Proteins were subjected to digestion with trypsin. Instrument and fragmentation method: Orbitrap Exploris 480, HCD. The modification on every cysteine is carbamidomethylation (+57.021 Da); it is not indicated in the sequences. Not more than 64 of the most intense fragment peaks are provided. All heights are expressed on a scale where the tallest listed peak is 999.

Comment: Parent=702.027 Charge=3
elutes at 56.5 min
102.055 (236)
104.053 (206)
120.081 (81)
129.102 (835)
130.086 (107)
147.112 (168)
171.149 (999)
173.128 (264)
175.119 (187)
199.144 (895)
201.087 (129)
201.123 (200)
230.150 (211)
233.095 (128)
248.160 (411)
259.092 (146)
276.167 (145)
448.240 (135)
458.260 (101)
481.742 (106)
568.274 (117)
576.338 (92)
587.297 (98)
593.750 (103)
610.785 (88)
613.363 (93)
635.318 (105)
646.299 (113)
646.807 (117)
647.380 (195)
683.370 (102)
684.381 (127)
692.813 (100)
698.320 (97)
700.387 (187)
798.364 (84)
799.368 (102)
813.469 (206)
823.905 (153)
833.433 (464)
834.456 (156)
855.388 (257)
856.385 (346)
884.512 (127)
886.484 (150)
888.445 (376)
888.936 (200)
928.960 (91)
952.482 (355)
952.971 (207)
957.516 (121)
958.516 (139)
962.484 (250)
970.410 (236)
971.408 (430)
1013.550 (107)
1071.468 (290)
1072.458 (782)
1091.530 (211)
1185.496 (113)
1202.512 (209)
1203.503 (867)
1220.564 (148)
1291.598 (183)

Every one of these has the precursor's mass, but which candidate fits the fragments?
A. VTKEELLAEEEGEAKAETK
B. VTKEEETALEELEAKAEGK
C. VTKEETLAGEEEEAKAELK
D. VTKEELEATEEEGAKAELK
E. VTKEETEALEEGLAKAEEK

Which one? A, VTKEELLAEEEGEAKAETK. Matching the b and y ions to the spectrum gives 23 for A, 7 for B, 7 for C, 8 for D and 7 for E.

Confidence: 99%
Annotation:
102.055 imm. E
129.102 y1-H2O
130.086 y1-NH3
147.112 y1
173.128 a2
201.123 b2
230.150 y2-H2O
248.160 y2
448.240 y4
458.260 b4
481.742 y9^2
576.338 y5
587.297 b5
610.785 y11^2
635.318 y17^3
646.299 y12^2
647.380 y6
700.387 b6
813.469 b7
823.905 y15^2
833.433 y8
884.512 b8
928.960 b17^2
952.482 y17^2
962.484 y9
1013.550 b9
1091.530 y10
1220.564 y11
1291.598 y12
Further peaks fit a co-eluting peptide: VVMTDGTEYETR [z=2] - y1 175.119, b2 199.144, y2 276.167, y4 568.274, y6 798.364, y7 855.388, y8 970.410